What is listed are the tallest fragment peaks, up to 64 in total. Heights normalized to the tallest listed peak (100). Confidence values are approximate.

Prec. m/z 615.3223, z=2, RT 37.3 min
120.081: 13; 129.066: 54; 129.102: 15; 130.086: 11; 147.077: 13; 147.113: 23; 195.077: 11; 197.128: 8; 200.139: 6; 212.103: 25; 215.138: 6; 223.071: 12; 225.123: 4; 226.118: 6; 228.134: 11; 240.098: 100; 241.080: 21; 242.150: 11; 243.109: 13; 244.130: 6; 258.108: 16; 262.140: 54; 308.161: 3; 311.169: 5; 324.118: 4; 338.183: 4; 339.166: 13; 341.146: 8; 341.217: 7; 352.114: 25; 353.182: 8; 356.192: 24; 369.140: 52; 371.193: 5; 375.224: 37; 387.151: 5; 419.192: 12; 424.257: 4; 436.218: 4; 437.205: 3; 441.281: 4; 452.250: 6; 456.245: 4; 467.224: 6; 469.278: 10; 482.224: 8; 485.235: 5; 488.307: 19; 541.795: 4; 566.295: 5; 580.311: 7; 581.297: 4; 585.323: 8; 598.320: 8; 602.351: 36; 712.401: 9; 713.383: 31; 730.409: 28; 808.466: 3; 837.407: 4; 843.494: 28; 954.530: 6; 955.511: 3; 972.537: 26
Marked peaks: 129.102 is y1-H2O, 130.086 is y1-NH3, 147.113 is y1, 200.139 is int(NL-CO), 228.134 is int(NL), 240.098 is b2-H2O, 241.080 is b2-NH3, 242.150 is int(LQ), 243.109 is int(QN), 244.130 is y2-H2O, 258.108 is b2, 262.140 is y2, 341.217 is int(NLL), 353.182 is int(QEL-H2O), 356.192 is int(LQN), 369.140 is b3-H2O, 371.193 is int(QEL), 375.224 is y3, 387.151 is b3, 456.245 is int(NLLD), 469.278 is int(LQNL), 482.224 is b4-H2O, 485.235 is int(ELQN), 488.307 is y4, 541.795 is y9-H2O^2, 585.323 is y5-NH3, 602.351 is y5, 712.401 is y6-H2O, 713.383 is y6-NH3, 730.409 is y6, 837.407 is b7-H2O, 843.494 is y7, 954.530 is y8-H2O, 955.511 is y8-NH3, 972.537 is y8
Proposed peptide: EQELQNLLDK [0.99]
Matched intensity: 70% | Bond coverage: 8 of 9 | Precursor neutral mass: 1228.630 Da | Residues whose order the peaks leave open: E1-Q2

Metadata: The sample: run type: standard. Ion dissociation was performed by HCD. Origin: chemical peptide synthesis.